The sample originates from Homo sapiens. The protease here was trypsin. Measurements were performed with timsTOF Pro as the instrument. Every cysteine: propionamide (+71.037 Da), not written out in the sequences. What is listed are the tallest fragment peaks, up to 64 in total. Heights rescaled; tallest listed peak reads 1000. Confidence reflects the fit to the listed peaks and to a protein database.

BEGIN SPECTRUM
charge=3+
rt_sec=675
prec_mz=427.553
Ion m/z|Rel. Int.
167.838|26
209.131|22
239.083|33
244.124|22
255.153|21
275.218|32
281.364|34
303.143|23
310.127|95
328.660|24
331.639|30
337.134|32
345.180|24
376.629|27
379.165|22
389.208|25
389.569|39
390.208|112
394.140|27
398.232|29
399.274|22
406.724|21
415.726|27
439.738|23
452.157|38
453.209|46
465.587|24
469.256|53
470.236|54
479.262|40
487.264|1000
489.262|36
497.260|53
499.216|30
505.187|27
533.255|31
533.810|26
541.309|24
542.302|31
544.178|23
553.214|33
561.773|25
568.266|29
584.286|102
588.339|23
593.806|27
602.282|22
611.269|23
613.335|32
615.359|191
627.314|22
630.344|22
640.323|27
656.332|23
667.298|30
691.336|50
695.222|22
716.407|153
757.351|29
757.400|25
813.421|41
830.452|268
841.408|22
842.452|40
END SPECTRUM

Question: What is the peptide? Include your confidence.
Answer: ICYNTKPGASR (very strong)

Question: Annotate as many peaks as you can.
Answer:
379.165	internal YNT
390.208	y(4)
406.724	y(8)-H2O^2
415.726	y(8)^2
469.256	y(5)-H2O
470.236	y(5)-NH3
487.264	y(5)
497.260	y(9)^2
584.286	y(10)^2
615.359	y(6)
716.407	y(7)
813.421	y(8)-NH3
830.452	y(8)

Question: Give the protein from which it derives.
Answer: ELMO domain-containing protein 1 (ELMOD1, Q8N336), residues 40 to 50.

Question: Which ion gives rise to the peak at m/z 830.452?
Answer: That's y(8) at m/z 830.452, in other words the last 8 residues (NTKPGASR), charge 1+.